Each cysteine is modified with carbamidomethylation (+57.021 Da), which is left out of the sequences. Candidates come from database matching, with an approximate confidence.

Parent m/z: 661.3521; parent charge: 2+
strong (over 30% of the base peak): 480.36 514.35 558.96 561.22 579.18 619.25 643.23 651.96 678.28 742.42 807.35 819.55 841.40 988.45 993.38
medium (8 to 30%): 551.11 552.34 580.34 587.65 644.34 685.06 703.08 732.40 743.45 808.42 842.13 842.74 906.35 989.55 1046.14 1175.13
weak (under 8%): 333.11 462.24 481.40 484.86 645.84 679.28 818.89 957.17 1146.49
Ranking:
#1 SLQSSSLPFVEK - 0.99
Modifications: none
Calculated monoisotopic mass: 1320.6925 Da
Mass error: -2.2 ppm
Backbone bonds with an ion: 6 of 11
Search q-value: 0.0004
Protein: Sugar-phosphatase (C8U37_12617, A0A2T5IAF7)
Residues: 129-140
Taxon: Trichococcus patagoniensis
Residues the ladder does not order: S1-L2, P8-K12
Annotation:
m/z 552.34: y10-H2O++
m/z 561.22: y10++
m/z 619.25: y5
m/z 651.96: p-H2O++
m/z 685.06: b7-H2O
m/z 703.08: b7
m/z 732.40: y6
m/z 819.55: y7
m/z 906.35: y8
m/z 993.38: y9

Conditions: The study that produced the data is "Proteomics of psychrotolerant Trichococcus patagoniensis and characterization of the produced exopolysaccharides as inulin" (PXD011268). The sample analysed here came from Trichococcus patagoniensis. The digestion used trypsin. Mass spectrometer LTQ Orbitrap, fragmentation CID. MS2 resolution: low (0.5 m/z tolerance).